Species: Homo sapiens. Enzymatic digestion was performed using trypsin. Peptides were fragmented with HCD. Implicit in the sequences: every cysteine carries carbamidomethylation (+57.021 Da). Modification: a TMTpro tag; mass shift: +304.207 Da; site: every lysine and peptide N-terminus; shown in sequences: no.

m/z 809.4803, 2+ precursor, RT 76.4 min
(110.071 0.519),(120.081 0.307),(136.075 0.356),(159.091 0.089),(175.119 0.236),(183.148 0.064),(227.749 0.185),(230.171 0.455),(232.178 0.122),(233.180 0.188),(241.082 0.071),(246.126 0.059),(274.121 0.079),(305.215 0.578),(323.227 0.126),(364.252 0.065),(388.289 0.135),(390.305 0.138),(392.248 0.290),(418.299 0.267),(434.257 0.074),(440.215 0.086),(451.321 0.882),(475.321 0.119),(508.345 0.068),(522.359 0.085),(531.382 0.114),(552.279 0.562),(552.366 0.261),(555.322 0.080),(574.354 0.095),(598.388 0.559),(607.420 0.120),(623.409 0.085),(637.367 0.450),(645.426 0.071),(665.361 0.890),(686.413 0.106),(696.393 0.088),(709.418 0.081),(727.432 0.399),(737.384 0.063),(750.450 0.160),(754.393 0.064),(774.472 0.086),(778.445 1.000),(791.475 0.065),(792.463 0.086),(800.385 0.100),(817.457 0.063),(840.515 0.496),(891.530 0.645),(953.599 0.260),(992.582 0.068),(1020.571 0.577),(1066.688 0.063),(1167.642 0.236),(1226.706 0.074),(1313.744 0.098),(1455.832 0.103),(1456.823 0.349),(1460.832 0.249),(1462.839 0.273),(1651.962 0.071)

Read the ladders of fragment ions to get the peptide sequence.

The precursor's neutral mass is 1616.946 Da, given m/z 809.4803 and charge 2+.

y ions in order from the C-terminus, measured from water plus a proton (19.018):
y1 451.321: +432.303 = K(+304.21)
y2 598.388: +147.067 = F
y3 727.432: +129.044 = E
y4 840.515: +113.083 = L/I
y5 953.599: +113.084 = L/I
y6 1066.688: +113.089 = L/I
y7 1226.706: +160.018 = C(+57.02)
Delta (MH+ - last y): 391.25 = S with the terminal +304.21

b series, N-terminal residue first, counted from a proton (1.007):
b1 392.248: +391.241 = S with the terminal +304.21
b2 552.279: +160.031 = C(+57.02)
b3 665.361: +113.082 = L/I
b4 778.445: +113.084 = L/I
b5 891.530: +113.085 = L/I
b6 1020.571: +129.041 = E
b7 1167.642: +147.071 = F
From the last b ion to the whole peptide (MH+ - H2O): 432.30 = K(+304.21)

The peptide comes out as SCIILEFK, calculated mass 1616.946 Da. The steps do not tell L from I, so the letters chosen there are not shown by the ladders.

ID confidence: near certain, 99%
Interpreted peaks:
y1 +K: 451.32
y2 +F: 598.39
y3 +E: 727.43
y4 +L: 840.52
y5 +I: 953.60
y6 +I: 1066.69
y7 +C: 1226.71
b1 +S: 392.25
b2 +C: 552.28
b3 +I: 665.36
b4 +I: 778.45
b5 +L: 891.53
b6 +E: 1020.57
b7 +F: 1167.64
y3-H2O: 709.42
a1: 364.25
a3: 637.37
a4: 750.45
a6: 992.58
int. CI-CO: 246.13
int. CI: 274.12
immonium F: 120.08
whole tag: 305.22